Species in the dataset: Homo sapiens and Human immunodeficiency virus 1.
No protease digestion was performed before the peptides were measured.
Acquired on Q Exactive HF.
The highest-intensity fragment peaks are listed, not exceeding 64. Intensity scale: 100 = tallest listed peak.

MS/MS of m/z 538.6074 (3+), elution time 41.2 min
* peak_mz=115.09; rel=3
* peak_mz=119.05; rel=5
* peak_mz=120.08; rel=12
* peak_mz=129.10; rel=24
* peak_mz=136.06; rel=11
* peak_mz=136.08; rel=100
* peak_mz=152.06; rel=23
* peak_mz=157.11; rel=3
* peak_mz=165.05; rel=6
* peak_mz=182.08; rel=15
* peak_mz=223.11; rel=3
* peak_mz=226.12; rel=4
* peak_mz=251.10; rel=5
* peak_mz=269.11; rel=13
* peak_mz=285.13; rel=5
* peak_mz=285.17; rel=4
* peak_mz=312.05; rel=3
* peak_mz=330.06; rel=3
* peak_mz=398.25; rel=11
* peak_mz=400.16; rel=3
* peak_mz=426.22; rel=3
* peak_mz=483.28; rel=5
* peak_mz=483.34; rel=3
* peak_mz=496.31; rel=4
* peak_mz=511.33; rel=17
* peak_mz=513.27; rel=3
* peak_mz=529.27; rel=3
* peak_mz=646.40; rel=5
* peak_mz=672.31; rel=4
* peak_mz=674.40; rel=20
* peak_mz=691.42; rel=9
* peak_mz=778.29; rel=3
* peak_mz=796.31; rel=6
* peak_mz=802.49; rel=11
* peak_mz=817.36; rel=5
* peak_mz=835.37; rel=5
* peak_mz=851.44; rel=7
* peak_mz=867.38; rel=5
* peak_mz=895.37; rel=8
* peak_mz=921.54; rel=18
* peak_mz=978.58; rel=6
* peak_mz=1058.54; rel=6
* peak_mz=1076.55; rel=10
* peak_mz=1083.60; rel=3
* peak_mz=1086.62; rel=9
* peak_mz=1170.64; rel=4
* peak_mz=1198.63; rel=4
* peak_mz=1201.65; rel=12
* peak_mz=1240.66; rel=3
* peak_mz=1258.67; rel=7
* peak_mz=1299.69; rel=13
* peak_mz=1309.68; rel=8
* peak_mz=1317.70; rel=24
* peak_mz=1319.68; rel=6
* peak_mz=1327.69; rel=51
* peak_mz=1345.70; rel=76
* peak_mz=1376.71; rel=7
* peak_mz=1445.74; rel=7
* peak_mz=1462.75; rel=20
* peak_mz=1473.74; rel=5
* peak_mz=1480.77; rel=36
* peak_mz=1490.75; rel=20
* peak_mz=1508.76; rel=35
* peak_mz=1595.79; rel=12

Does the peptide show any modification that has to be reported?
Nope.

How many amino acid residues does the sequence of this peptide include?
Peptide length = 13 residues.

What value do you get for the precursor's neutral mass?
Mass (neutral) 1612.800 Da, computed as (m/z − 1.00728) × 3.

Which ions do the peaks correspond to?
immonium Y = 136.08, b11 = 1345.70, b11-18 = 1327.69, a12 = 1480.77, b12 = 1508.76, a11 = 1317.70, b5 = 674.40, b12-18 = 1490.75, b7-18 = 921.54, b4 = 511.33, y2 = 269.11, immonium F = 120.08, b9 = 1201.65, b6 = 802.49, b3 = 398.25, b8 = 1086.62, b10 = 1258.67, y2-18 = 251.10, int HF = 285.13, a5 = 646.40, b2 = 285.17, b10-18 = 1240.66, a4 = 483.34, int HFD = 400.16

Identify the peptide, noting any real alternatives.
RQLLYKHFDGSYS (confidence 99%)

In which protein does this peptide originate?
Alpha-2-macroglobulin (A2M, Q7SIH1, Bos taurus), residues 1051 to 1063.